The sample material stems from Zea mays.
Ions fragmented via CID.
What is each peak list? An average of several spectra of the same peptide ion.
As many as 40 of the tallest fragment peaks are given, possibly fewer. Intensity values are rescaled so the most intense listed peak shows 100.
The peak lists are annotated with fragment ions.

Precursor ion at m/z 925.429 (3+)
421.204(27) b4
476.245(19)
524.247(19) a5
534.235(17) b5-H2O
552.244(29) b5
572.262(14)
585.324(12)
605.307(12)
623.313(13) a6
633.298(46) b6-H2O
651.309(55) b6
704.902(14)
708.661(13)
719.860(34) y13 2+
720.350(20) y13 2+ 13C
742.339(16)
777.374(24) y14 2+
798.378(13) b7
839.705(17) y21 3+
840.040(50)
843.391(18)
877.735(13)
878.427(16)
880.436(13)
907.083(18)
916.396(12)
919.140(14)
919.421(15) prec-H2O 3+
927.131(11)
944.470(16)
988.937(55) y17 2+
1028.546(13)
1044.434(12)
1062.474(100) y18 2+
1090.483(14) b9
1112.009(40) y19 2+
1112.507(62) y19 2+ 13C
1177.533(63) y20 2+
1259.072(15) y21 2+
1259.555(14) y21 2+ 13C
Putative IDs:
#1 GSIYMVFEYMDHDLTGLADRPGMR - 0.90
PTMs: none | Molecular formula: C121H184N32O37S3 | Intensity explained: 69% | Backbone bonds with an ion: 8 of 23 | Residues whose order the peaks leave open: G1-I3, E8-Y9, H12-R24